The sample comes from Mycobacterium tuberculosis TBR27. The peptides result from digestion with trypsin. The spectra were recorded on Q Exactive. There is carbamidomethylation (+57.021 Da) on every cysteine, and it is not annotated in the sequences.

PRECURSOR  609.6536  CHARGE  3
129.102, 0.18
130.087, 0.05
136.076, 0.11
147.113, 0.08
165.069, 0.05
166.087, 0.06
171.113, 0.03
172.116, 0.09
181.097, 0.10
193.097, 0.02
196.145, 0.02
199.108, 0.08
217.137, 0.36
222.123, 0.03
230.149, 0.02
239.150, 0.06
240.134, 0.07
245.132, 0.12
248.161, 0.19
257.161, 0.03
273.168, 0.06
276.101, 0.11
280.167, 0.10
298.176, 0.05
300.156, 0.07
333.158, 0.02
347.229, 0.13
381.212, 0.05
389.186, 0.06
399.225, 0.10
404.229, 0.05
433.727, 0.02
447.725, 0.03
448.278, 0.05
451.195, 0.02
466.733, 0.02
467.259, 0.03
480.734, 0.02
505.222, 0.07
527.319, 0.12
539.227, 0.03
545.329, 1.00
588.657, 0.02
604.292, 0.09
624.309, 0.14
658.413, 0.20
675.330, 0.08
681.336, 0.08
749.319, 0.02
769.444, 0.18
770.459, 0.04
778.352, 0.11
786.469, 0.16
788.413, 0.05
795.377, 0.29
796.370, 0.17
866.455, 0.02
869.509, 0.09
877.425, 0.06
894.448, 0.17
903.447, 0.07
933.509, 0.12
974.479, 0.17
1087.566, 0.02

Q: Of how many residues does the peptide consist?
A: 16 residues.

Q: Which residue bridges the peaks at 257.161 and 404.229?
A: The gap is 147.068, which matches phenylalanine (F), residue mass 147.068.

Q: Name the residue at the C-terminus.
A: That is lysine (K).

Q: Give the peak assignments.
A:
y5	545.33
b7	795.38
y6	658.41
y2	248.16
y7-NH3	769.44
y1-H2O	129.10
b8	894.45
b7 isotope	796.37
y7	786.47
b5	624.31
y3	347.23
y8	933.51
y5-H2O	527.32
immonium Y	136.08
b7-NH3	778.35
internal M[Oxidation]Q	276.10
internal PTV-H2O	280.17
internal PT-H2O	181.10
internal PTVT	399.23
y8-CH4SO	869.51
internal PT	199.11
y1	147.11
b6	681.34
b2-NH3	240.13
b7-H2O++	389.19
b8-NH3	877.43
y5++	273.17
b2-H2O	239.15
b3	404.23
internal PTV	298.18
y1-NH3	130.09
y4	448.28
y7-NH3 isotope	770.46
y8++	467.26
internal PT-CO	171.11
b8++	447.73
b4-H2O++	222.12
b2	257.16
y2-H2O	230.15
internal QFG	333.16
a8	866.46

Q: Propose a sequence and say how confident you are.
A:
1. KQFGYGNVM[Oxidation]QIPTVTK [0.99]

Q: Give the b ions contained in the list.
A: b2, b3, b5, b6, b7 and b8.